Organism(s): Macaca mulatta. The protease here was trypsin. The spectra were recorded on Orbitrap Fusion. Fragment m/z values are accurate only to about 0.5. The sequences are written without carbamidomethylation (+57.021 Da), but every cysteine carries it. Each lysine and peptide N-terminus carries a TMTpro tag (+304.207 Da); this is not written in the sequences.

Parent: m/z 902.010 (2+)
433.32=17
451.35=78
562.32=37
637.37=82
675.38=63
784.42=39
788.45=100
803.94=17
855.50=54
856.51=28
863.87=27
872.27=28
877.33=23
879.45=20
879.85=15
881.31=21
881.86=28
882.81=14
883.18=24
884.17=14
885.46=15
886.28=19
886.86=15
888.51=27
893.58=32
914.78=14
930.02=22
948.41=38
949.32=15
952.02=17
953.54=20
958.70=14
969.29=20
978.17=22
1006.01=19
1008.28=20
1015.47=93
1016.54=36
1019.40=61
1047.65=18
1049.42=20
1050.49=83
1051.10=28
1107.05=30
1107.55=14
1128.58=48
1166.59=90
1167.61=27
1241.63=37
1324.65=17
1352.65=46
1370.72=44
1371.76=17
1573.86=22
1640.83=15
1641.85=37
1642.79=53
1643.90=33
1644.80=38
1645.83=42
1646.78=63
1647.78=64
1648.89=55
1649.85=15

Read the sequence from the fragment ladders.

Neutral precursor mass: 1802.005 Da, from m/z 902.010 at charge 2+.

With water plus a proton (19.018) as the starting point, the y ladder from the C-terminus reads:
y1 451.35: +432.33 = K(+304.21)
y2 637.37: +186.02 = W
y3 784.42: +147.05 = F
y4 855.50: +71.08 = A
y5 1015.47: +159.97 = C(+57.02)
y6 1128.58: +113.11 = L/I
y7 1241.63: +113.05 = L/I
y8 1370.72: +129.09 = E
Remainder from the last y ion to MH+: 432.29 = Q with the terminal +304.21

b series, read from the N-terminus, beginning at a proton (1.007):
b2 562.32: +561.31 = a gap that fits A + W, or C(+57.02) + P, or E + Q, or R + T, after taking off the terminal +304.21 (order open)
b3 675.38: +113.06 = L/I
b4 788.45: +113.07 = L/I
b5 948.41: +159.96 = C(+57.02)
b6 1019.40: +70.99 = A
b7 1166.59: +147.19 = F
b8 1352.65: +186.06 = W
Remaining mass between the last b ion and MH+ - H2O: 432.35 = K(+304.21)

The matched sequence, QELICAFWK, has a theoretical mass of 1802.005 Da. The ladders do not distinguish L from I.

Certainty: firm, 99%
Fragment assignments: 433.32 (b(1) or y(1)-H2O); 451.35 (y(1)); 562.32 (b(2)); 637.37 (y(2)); 675.38 (b(3)); 784.42 (y(3)); 788.45 (b(4)); 855.50 (y(4)); 856.51 (y(4)+i); 948.41 (b(5)); 949.32 (b(5)+i); 1015.47 (y(5)); 1016.54 (y(5)+i); 1019.40 (b(6)); 1128.58 (y(6)); 1166.59 (b(7)); 1167.61 (b(7)+i); 1241.63 (y(7)); 1324.65 (a(8)); 1352.65 (b(8)); 1370.72 (y(8)); 1371.76 (y(8)+i)